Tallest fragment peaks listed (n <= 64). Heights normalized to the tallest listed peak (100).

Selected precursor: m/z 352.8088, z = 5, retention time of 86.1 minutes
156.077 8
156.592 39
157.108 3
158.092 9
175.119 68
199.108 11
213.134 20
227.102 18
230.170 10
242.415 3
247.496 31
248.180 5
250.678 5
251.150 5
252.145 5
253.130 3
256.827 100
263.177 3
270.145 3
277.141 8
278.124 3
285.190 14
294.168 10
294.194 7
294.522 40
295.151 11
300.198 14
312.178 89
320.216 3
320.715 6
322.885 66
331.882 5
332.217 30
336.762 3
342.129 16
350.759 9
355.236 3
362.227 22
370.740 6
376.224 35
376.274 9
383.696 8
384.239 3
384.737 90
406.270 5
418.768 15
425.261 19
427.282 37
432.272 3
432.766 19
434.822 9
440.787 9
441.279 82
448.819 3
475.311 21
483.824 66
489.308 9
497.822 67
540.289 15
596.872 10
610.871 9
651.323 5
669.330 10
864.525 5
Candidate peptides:
#1 [TMT6plex]-RRPELIPEDLHR | 0.99
Modifications: a TMT 6/10/11-plex tag on the N-terminus
Elemental formula: C74[13C]4H131N24[15N]O21
Monoisotopic mass: 1759.0056 Da
Precursor error: +1.1 ppm
Explained intensity: 67%
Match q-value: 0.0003
Protein match: Rho guanine nucleotide exchange factor 12 (ARHGEF12, Q9NZN5)
Residues: 451-462
Organism: Homo sapiens
What each peak is:
156.077 8 ?
156.592 39 y2^2
157.108 3 y1-H2O
158.092 9 y1-NH3
175.119 68 y1
199.108 11 int. PE-CO
213.134 20 y3^2
227.102 18 int. PE
230.170 10 whole tag
242.415 3 ?
247.496 31 ?
248.180 5 ?
250.678 5 ?
251.150 5 int. LH
252.145 5 ?
253.130 3 ?
256.827 100 b4^3
263.177 3 b2-NH3^2
270.145 3 ?
277.141 8 ?
278.124 3 ?
285.190 14 ?
294.168 10 y2-H2O
294.194 7 ?
294.522 40 b5^3
295.151 11 y2-NH3
300.198 14 ?
312.178 89 y2
320.216 3 b3^2
320.715 6 ?
322.885 66 ?
331.882 5 ?
332.217 30 b6^3
336.762 3 ?
342.129 16 int. PED
350.759 9 ?
355.236 3 ?
362.227 22 ?
370.740 6 ?
376.224 35 b4-NH3^2
376.274 9 ?
383.696 8 y6^2
384.239 3 ?
384.737 90 b4^2
406.270 5 ?
418.768 15 ?
425.261 19 y3
427.282 37 ?
432.272 3 b5-H2O^2
432.766 19 b5-NH3^2
434.822 9 ?
440.787 9 ?
441.279 82 b5^2
448.819 3 ?
475.311 21 ?
483.824 66 ?
489.308 9 b6-NH3^2
497.822 67 b6^2
540.289 15 y4
596.872 10 ?
610.871 9 b8^2
651.323 5 y5-H2O
669.330 10 y5
864.525 5 b5-NH3

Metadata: The analysed material came from Homo sapiens. Sample conditions: material: lung tissue; clinical group: never-smoker lung adenocarcinoma without EGFR or ALK alteration; extract: tryptic peptides, high-pH reversed-phase fraction, global proteome; fraction: 5. The digesting enzyme was trypsin. Mass spectrometer Q Exactive, fragmentation HCD.